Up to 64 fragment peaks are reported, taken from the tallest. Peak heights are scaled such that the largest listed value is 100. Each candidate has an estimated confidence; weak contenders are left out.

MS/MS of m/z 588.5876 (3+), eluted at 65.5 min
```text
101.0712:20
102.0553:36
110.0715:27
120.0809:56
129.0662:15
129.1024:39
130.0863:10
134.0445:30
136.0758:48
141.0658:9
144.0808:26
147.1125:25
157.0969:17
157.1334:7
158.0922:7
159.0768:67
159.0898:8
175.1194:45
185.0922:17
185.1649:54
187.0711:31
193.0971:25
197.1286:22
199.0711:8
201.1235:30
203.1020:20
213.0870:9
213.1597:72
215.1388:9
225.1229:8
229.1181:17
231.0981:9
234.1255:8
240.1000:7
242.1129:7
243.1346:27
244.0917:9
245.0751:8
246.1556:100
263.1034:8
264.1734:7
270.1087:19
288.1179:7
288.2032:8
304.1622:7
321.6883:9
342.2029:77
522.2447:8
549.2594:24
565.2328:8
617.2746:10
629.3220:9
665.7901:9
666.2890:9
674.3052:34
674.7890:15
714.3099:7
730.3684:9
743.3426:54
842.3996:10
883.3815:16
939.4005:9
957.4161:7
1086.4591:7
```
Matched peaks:
- imm(E), 102.0553
- imm(H), 110.0715
- imm(F), 120.0809
- y1-NH3, 158.0922
- a2, 159.0768
- y1, 175.1194
- b2, 187.0711
- y2, 246.1556
- b3-H2O, 270.1087
- b3, 288.1179
- y5, 549.2594
- y11++, 617.2746
- y12-NH3++, 665.7901
- y12-NH3++ M+1, 666.2890
- y12++, 674.3052
- y7, 743.3426
- y8, 842.3996
Rank 1: DATENFEDVGHSTDAR (0.99)
Mods: none
Calculated mass: 1762.7394 Da
Precursor error: +0.9 ppm
Matched intensity: 40%
Species: Homo sapiens
Neutral mass: 1762.741 Da

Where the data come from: Sampled organism(s): Homo sapiens. Sample details: method: Q Exactive, LC-MS/MS. Spectra were acquired by HCD fragmentation.